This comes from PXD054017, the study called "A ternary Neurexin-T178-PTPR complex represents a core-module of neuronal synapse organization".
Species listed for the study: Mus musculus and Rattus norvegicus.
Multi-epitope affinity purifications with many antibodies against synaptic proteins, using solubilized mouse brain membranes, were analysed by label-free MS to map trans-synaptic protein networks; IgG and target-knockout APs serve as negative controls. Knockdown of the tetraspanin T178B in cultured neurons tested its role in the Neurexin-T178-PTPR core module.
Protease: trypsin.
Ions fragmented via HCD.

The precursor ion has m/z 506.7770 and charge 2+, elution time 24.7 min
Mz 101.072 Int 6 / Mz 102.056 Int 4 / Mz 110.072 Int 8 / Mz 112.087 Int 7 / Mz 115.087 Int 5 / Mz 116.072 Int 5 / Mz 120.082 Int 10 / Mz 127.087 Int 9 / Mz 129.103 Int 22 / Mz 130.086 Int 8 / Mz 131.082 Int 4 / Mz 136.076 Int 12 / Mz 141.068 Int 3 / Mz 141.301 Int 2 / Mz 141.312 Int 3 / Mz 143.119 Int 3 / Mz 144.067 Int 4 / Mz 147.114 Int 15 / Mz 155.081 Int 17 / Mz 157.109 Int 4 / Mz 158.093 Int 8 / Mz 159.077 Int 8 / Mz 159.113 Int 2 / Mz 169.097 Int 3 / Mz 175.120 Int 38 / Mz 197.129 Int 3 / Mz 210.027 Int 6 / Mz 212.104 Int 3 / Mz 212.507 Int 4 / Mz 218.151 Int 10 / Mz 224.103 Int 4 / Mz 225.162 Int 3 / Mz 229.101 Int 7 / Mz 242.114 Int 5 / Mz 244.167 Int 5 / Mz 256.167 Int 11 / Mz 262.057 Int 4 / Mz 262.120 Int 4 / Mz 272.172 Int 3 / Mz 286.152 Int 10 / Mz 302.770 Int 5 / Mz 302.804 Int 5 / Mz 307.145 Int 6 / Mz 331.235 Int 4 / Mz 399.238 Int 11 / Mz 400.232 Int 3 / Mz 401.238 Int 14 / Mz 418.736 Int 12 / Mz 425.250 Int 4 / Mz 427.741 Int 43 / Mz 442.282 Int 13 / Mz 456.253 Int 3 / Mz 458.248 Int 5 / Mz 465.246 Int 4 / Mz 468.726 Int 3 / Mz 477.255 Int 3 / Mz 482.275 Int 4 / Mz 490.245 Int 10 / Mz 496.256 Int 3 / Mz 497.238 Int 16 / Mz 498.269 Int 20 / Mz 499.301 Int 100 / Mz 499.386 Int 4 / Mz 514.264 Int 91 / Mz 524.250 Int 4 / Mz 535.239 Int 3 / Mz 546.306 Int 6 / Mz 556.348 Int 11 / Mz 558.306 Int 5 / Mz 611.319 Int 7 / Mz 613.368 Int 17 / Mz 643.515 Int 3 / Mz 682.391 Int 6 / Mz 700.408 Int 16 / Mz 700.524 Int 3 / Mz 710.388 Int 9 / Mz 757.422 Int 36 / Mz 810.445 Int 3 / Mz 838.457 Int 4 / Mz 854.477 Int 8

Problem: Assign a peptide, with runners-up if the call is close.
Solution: TGPGSGPGALAK (99%)

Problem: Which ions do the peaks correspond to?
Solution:
- 129.103: y1-H2O
- 130.086: y1-NH3
- 131.082: a2
- 141.068: b2-H2O
- 147.114: y1
- 159.077: b2
- 212.104: int GPG
- 218.151: y2
- 224.103: int PGS-H2O
- 242.114: int PGS
- 256.167: int ALA
- 331.235: y3
- 418.736: y10-H2O^2
- 427.741: y10^2
- 456.253: y11^2
- 498.269: precursor-NH3^2
- 556.348: y6
- 613.368: y7
- 682.391: y8-H2O
- 700.408: y8
- 757.422: y9
- 854.477: y10
Looks chimeric with: RLEDPVQR (2+, m/z 506.78): y1 175.120, b3 399.238, y4 499.301, b4 514.264, b5 611.319, b6 710.388